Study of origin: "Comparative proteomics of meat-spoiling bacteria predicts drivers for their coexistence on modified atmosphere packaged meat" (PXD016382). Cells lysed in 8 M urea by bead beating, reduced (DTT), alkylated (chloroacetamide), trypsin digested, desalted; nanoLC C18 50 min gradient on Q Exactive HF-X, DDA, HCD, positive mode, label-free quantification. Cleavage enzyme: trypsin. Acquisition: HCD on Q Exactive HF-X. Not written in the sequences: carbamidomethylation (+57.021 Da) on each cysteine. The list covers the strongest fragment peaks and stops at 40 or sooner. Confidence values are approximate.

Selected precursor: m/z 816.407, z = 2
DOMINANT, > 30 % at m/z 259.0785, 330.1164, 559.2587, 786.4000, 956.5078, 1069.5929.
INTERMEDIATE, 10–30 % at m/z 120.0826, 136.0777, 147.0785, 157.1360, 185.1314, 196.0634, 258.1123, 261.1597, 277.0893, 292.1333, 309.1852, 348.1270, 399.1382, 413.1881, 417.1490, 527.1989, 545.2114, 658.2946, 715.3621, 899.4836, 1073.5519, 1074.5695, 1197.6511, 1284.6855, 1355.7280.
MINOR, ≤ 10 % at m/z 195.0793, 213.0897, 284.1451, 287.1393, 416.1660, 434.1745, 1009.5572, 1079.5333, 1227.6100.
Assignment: EM(ox)ASQLGLARPWEQ - firm, 99%
PTMs: oxidation on M2
Formula: C70H110N20O23S
Matched intensity: 80%
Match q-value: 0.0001
Neutral mass: 1630.799 Da
Matched peaks: {"147.0785": "y1", "157.1360": "LA-CO internal", "185.1314": "LA internal", "213.0897": "b2-CH4SO", "258.1123": "y2-H2O", "259.0785": "b2-H2O", "277.0893": "b2", "284.1451": "PW internal", "287.1393": "ASQ internal", "330.1164": "b3-H2O", "348.1270": "b3", "413.1881": "PWE internal", "417.1490": "b4-H2O", "434.1745": "M(ox)ASQ internal", "545.2114": "b5-H2O", "559.2587": "y4", "658.2946": "b6-H2O", "715.3621": "y5", "786.4000": "y6", "899.4836": "y7", "956.5078": "y8", "1009.5572": "b10-CH4SO", "1069.5929": "y9", "1073.5519": "b10", "1197.6511": "y10", "1284.6855": "y11", "1355.7280": "y12"}